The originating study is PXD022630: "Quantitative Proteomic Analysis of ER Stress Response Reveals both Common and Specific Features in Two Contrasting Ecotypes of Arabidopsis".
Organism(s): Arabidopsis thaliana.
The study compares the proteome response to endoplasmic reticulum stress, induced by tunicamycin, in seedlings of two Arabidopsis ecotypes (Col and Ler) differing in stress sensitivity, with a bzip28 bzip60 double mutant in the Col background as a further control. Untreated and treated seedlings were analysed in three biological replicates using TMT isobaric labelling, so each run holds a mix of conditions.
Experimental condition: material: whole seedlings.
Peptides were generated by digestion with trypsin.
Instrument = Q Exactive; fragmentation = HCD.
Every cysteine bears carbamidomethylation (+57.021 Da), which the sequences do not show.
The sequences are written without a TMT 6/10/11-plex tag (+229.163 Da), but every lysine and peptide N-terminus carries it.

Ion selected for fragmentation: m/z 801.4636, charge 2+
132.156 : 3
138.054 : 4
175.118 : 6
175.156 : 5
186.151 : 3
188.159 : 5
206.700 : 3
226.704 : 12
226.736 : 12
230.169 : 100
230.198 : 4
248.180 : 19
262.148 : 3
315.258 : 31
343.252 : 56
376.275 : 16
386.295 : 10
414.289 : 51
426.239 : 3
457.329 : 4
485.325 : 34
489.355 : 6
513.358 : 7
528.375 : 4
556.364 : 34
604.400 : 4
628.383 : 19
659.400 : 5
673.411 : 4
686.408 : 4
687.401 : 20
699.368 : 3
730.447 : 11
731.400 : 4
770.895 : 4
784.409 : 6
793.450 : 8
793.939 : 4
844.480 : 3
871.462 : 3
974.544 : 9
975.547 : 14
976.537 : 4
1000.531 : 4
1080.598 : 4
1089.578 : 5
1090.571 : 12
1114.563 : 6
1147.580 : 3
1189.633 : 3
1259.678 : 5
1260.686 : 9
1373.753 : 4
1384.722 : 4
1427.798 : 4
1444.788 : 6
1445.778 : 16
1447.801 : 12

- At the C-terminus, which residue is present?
  Lysine (K)

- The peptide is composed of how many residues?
  Residues: 11.

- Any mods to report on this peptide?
  No, none.

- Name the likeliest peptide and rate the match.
  IAVDGGEQNLK [0.99]

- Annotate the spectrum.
  tag ion (230.169), a1 (315.258), b1 (343.252), y1 (376.275), a2 (386.295), b2 (414.289), y2 (489.355), b3 (513.358), b4 (628.383), b7 (871.462), y7 (974.544), y8 (1089.578), y10 (1259.678)

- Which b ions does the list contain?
  b1, b2, b3, b4 and b7.